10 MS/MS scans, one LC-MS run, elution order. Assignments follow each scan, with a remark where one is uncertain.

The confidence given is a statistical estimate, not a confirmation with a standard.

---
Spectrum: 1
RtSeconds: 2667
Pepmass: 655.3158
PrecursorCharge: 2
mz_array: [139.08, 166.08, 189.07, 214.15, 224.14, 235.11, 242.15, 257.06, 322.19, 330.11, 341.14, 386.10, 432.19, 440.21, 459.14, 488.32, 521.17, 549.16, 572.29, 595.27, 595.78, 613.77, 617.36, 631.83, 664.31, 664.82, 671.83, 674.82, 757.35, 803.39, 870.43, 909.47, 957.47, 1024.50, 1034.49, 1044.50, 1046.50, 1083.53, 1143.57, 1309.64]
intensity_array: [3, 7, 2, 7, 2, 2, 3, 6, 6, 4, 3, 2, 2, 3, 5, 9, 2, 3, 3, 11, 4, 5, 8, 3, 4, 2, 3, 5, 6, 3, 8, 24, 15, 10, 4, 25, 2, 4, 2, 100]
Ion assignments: precursor at 1309.64, y7 at 870.43, y6 at 757.35, y9 at 1083.53, b3 at 341.14, b4 at 440.21
Plausible peptides:
1) PENVILC(cam)HGDR: 60%

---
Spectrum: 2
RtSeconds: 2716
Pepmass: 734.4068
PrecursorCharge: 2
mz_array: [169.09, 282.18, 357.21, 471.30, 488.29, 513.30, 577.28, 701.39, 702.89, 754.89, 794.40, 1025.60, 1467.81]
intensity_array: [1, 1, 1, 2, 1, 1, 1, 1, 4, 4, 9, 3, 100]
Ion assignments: precursor at 1467.81, y10 at 1025.60, y7 at 701.39, y10^2 at 513.30
Plausible peptides:
1) ALEEPVKPESAVAK: 60%

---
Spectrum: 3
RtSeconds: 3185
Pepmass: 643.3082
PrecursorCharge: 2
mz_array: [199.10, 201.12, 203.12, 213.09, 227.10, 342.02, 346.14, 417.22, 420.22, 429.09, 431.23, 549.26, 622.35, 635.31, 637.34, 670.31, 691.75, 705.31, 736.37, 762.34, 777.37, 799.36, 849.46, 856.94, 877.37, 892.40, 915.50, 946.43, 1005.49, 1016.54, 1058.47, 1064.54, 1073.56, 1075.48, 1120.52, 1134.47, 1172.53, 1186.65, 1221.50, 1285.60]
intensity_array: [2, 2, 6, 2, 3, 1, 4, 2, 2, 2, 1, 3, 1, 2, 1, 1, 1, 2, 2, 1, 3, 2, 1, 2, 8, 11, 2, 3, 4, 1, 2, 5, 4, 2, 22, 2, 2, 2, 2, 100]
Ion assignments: precursor at 1285.60, y8 at 946.43, y9 at 1075.48, y2 at 213.09, y10 at 1172.53, y7 at 799.36, y6 at 670.31
Plausible peptides:
1) IPEFETLDQHG: 90%
Modifications: none | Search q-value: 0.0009

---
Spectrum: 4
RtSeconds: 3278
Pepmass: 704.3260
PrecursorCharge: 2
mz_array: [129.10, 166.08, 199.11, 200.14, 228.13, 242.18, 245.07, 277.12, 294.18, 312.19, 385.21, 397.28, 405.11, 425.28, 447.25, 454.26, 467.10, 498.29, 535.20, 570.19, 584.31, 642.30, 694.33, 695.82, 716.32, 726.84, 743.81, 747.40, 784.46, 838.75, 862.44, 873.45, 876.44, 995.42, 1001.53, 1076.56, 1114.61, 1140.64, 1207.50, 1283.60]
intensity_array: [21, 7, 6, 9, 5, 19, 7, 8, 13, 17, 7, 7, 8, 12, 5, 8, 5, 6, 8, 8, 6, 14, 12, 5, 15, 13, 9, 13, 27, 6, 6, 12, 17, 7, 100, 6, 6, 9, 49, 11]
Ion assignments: b7 at 873.45, y5 at 535.20, precursor-NH3^2 at 695.82
Plausible peptides:
1) EQFQQLVEDNAS: 35%

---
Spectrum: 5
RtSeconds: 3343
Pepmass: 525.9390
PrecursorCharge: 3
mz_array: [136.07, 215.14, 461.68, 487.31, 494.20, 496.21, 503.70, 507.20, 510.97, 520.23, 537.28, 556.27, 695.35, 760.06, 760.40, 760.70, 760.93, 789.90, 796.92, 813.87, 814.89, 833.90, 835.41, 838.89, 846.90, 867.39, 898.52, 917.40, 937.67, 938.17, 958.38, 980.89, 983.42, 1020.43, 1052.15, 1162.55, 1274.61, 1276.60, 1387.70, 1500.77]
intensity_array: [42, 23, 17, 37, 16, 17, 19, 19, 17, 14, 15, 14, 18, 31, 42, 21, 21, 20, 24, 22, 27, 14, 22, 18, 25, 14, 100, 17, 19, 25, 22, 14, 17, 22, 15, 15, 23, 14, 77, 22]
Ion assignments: none made
Plausible peptides: no reliable match

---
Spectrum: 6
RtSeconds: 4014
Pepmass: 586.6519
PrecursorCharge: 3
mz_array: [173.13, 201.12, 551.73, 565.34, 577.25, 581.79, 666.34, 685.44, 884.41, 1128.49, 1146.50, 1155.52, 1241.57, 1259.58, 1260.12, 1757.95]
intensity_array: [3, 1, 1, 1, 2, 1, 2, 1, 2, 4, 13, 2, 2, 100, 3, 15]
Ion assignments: none made
Plausible peptides: no peptide assigned

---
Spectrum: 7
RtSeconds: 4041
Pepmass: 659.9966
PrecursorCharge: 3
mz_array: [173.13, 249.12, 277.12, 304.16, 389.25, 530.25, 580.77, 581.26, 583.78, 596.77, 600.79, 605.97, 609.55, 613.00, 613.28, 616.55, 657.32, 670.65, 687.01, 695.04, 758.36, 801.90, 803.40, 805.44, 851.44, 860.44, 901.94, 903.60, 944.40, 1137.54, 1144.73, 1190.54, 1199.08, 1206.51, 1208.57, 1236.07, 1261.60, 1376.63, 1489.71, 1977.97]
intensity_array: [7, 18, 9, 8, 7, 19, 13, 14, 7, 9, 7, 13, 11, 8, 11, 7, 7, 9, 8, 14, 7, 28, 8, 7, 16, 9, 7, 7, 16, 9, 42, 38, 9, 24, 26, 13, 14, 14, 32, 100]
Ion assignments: precursor at 1977.97, y13 at 1489.71, y14^2 at 801.90, y4 at 530.25, a2 at 249.12, y15^2 at 851.44, y12 at 1376.63, y11 at 1261.60, b2 at 277.12, y2 at 304.16, y6 at 758.36
Plausible peptides:
1) EFVIIDGVPVEDLPEER plus a sodium ion in place of a proton (+21.982 Da), site not determined: 90%
Taxon: Cuniculiplasma divulgatum

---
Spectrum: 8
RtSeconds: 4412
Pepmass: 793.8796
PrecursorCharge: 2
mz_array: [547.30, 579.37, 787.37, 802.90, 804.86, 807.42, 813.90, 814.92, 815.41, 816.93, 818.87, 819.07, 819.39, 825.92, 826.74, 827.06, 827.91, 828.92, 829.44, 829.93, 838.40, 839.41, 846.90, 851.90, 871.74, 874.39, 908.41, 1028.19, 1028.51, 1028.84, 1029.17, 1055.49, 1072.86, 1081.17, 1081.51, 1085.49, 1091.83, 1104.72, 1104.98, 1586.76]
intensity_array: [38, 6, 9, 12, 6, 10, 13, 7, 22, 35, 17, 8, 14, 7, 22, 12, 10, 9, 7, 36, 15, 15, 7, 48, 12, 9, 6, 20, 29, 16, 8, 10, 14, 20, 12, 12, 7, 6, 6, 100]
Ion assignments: none made
Plausible peptides: unknown

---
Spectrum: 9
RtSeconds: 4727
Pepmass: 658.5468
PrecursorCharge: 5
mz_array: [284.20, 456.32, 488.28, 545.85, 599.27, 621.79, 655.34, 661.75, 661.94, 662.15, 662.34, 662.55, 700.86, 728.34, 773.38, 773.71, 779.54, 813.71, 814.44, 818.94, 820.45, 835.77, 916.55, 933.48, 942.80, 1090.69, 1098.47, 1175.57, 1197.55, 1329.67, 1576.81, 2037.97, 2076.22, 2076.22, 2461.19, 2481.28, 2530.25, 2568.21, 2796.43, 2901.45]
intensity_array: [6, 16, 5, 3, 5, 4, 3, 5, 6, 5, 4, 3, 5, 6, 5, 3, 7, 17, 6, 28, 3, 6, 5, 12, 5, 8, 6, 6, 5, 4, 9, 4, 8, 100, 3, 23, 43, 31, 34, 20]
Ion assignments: y4 at 456.32, y10 at 1090.69, y19 at 2076.22, y7 at 779.54, y17^2 at 916.55, y10^2 at 545.85
Plausible peptides:
1) TGPGEVYSGDLVPFTGNVELKPVDPLIPIVK plus a calcium ion in place of two protons (+37.947 Da), site not determined: 40%

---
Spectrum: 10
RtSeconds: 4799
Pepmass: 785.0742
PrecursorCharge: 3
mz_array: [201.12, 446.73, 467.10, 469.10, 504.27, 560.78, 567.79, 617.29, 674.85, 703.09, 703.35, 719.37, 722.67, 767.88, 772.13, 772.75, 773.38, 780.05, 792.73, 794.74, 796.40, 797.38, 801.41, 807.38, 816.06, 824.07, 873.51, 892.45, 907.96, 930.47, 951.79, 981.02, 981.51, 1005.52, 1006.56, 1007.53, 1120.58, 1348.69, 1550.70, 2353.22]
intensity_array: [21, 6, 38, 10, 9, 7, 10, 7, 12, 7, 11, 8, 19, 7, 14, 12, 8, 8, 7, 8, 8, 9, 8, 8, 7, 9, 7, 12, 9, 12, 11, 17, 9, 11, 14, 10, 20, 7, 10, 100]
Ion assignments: precursor at 2353.22, y9 at 1120.58, b8 at 892.45, y11^2 at 674.85, b9 at 1005.52, b10^2 at 567.79, b5-H2O at 504.27, y15-NH3^2 at 907.96, y6 at 796.40, y9^2 at 560.78, y11 at 1348.69, b8^2 at 446.73
Plausible peptides:
1) HVLN(deam)GQELIEVNPLFEEIMK: 45%

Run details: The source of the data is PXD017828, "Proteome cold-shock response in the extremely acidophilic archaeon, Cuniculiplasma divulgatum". Sampled organism(s): Cuniculiplasma divulgatum. The sample: strain: S5 (JCM 30642T); material: cells; medium: modified DSMZ medium 88. Peptides were produced with trypsin as the protease.